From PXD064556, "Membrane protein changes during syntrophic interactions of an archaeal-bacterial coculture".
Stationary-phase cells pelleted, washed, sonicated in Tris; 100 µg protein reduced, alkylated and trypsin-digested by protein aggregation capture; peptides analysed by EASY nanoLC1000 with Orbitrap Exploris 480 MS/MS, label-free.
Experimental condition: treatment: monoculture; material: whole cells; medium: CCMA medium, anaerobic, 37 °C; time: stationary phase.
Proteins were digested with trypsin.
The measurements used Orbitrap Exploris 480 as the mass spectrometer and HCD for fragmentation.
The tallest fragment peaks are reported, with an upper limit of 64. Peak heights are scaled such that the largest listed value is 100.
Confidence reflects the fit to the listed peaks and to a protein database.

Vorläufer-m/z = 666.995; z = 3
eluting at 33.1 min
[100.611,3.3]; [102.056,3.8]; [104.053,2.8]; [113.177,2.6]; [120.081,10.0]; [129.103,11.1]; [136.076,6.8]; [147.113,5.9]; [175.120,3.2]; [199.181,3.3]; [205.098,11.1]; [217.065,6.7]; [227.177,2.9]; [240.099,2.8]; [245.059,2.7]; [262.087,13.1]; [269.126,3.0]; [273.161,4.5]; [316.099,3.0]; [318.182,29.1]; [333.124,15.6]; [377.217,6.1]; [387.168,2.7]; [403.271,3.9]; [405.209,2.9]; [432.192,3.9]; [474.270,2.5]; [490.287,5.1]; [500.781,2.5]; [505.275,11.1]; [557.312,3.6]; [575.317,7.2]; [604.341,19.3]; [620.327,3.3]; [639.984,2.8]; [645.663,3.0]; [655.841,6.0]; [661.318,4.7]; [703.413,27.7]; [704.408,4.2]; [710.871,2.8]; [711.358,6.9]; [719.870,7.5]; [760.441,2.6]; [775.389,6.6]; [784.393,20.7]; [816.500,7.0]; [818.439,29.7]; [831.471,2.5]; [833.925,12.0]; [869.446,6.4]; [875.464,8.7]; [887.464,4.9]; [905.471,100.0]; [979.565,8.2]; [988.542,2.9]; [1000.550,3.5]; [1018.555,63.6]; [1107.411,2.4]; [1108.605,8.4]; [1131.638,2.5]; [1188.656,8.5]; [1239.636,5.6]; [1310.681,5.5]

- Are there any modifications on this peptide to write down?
  Yes. Modification entry: oxidation on M1.

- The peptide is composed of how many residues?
  The peptide has 17 residues.

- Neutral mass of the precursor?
  In daltons, 1997.963, from (m/z − 1.00728) × 3.

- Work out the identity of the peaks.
  y1 at 147.113, y4 at 474.270, y5 at 575.317, y6 at 703.413, y7 at 816.500, y8 at 979.565, y8^2 at 490.287, y9 at 1108.605, y10 at 1239.636, y10^2 at 620.327, y11 at 1310.681, y11^2 at 655.841, y12^2 at 719.870, y13^2 at 784.393, y14^2 at 833.925, y15^2 at 869.446, b2 at 262.087, b3 at 333.124, b4 at 432.192, y1-H2O at 129.103, y5-H2O at 557.312, y12-H2O^2 at 710.871, y12-NH3^2 at 711.358, y13-H2O^2 at 775.389, b2-NH3 at 245.059, b3-CH4SO at 269.126, b3-NH3 at 316.099, parent-CH4SO^3 at 645.663, parent-NH3^3 at 661.318, immonium E at 102.056, immonium M at 104.053, immonium Y at 136.076

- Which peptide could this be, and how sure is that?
  #1 M[Oxidation]NAVEQAMEYIKTNNVK (near certain, 99%)

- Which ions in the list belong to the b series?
  b2, b3 and b4.

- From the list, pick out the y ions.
  y1, y4, y5, y6, y7, y8, y9, y10, y11, y12, y13, y14 and y15.

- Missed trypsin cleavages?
  1: after K12.